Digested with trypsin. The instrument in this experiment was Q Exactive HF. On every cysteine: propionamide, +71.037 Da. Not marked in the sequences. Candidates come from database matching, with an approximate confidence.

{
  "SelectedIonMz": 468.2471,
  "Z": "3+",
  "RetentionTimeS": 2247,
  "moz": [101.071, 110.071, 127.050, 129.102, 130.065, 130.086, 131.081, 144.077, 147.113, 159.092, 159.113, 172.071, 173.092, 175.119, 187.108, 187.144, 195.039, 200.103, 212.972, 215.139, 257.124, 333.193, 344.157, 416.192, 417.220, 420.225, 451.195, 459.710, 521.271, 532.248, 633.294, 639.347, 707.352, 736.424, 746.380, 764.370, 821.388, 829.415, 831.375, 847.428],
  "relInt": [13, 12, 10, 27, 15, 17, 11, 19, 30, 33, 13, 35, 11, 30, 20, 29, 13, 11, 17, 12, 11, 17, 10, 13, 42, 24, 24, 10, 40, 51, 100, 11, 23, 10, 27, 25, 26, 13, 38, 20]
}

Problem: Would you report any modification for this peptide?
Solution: No modification to report.

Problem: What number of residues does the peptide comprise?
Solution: 13 amino acid residues.

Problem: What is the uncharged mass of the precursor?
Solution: Neutral mass = 3 × (m/z − 1.00728) = 1401.719 Da.

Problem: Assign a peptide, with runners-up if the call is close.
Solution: VSAQGITLTDNQR (high, 99%)

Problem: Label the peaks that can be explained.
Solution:
y1+	175.119
y3+	417.220
y4+	532.248
y5+	633.294
y6+	746.380
y7+	847.428
b2+	187.108
y7-H2O+	829.415
b7-H2O+	639.347
a2+	159.113
int AQG	257.124
int SAQG	344.157
immonium Q	101.071

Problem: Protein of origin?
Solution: Tensin-1 (TNS1, Q9GLM4), residues 1789 to 1801; number of other genes with the same peptide: 2.

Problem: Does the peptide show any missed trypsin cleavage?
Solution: Missed cleavages: none.

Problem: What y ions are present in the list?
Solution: y1, y3, y4, y5, y6 and y7.

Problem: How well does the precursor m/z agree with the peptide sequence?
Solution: Calc. m/z 468.2477, error -1.2 ppm.